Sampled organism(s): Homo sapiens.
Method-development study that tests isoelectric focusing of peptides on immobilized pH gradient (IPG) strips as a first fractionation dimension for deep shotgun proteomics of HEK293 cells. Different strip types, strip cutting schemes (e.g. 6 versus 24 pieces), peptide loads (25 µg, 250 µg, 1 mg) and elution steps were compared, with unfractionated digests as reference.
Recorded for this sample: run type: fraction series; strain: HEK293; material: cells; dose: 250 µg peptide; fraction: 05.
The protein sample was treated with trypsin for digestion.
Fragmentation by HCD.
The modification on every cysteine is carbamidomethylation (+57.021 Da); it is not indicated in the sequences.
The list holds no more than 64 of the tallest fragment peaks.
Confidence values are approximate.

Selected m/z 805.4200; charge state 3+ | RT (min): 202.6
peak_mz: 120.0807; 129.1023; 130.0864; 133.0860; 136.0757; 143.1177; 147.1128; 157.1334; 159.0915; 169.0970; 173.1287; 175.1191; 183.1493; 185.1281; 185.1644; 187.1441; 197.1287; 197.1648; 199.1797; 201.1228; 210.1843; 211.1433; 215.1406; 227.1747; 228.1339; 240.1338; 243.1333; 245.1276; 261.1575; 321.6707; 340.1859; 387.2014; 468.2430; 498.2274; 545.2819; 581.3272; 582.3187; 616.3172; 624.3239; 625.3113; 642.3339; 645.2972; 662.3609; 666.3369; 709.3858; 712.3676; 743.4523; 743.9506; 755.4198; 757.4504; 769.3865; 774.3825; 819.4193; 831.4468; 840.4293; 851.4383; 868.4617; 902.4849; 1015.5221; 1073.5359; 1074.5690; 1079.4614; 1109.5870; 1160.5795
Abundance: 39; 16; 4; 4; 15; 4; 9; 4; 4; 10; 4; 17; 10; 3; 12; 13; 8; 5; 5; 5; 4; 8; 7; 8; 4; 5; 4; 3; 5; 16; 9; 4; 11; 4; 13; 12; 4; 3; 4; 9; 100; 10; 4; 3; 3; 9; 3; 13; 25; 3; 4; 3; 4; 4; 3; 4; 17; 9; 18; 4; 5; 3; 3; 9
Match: PLEQLMGVFPAASGNFLPPSWR (high, 90%)
Modified residues: none
Molecular formula: C113H168N28O29S
Precursor error: +5.3 ppm
Explained intensity: 66%
Bonds covered: 15 of 21
From protein: 5'-3' exoribonuclease 2 (XRN2, Q9H0D6)
Protein positions: 594-615
Species: Homo sapiens
Observed mass: 2413.238 Da
Residues the ladder does not order: P1-L2, P10-A11, S13-N15, P19-W21
What each peak is:
175.1191: y1
545.2819: y4
642.3339: y5
321.6707: y5(2+)
755.4198: y6
902.4849: y7
1160.5795: y10
616.3172: y11(2+)
211.1433: b2
340.1859: b3
468.2430: b4
581.3272: b5
712.3676: b6
769.3865: b7
868.4617: b8
1015.5221: b9
624.3239: y5-H2O
625.3113: y5-NH3
851.4383: b8-NH3
183.1493: a2
169.0970: int. PA
215.1406: int. LE-CO
240.1338: int. PAA
243.1333: int. LE
245.1276: int. FP
261.1575: int. FL
387.2014: int. FPAA
498.2274: int. PAASGN
120.0807: immonium F
159.0915: immonium W